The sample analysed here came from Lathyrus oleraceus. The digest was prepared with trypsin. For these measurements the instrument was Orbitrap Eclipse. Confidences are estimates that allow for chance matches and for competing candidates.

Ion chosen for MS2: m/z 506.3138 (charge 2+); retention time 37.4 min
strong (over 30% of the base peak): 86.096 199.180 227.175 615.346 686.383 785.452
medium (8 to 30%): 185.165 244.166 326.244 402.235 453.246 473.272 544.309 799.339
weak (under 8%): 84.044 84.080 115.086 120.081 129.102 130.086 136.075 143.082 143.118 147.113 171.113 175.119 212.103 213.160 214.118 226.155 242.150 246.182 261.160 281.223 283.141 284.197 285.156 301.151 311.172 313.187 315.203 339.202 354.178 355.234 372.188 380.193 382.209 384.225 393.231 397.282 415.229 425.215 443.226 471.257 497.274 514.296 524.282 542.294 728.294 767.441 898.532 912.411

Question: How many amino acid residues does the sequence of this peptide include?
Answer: A total of 11 residues.

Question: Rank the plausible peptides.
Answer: LIVAAAASAPK [very strong]

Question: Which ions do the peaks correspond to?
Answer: 199.18 is a2, 785.45 is y9, 686.38 is y8, 86.10 is immonium L/I, 227.18 is b2, 615.35 is y7, 244.17 is y2, 544.31 is y6, 185.17 is int. IV-CO, 473.27 is y5, 402.24 is y4, 326.24 is b3, 143.12 is int. VA-CO, 315.20 is y3, 171.11 is int. VA, 129.10 is y1-H2O, 226.16 is y2-H2O, 147.11 is y1, 84.08 is immonium K-NH3, 213.16 is int. IV, 898.53 is y10, 242.15 is int. VAA, 313.19 is int. VAAA, 285.16 is int. AAAA, 384.23 is y4-H2O, 397.28 is b4, 284.20 is int. IVA, 130.09 is y1-NH3, 767.44 is y9-H2O, 355.23 is int. IVAA, 214.12 is int. AAA, 143.08 is int. AA, 301.15 is int. AAAS, 115.09 is int. AA-CO, 393.23 is y9(2+)

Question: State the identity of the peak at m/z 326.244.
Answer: The identity of the m/z 326.244 peak is b3: the first 3 residues (LIV), charge 1+.

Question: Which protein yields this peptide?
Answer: Chlorophyll a-b binding protein, chloroplastic (KIW84_015744, A0A9D5BRN9, Pisum sativum), residues 46 to 56.

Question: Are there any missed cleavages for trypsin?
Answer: No missed sites.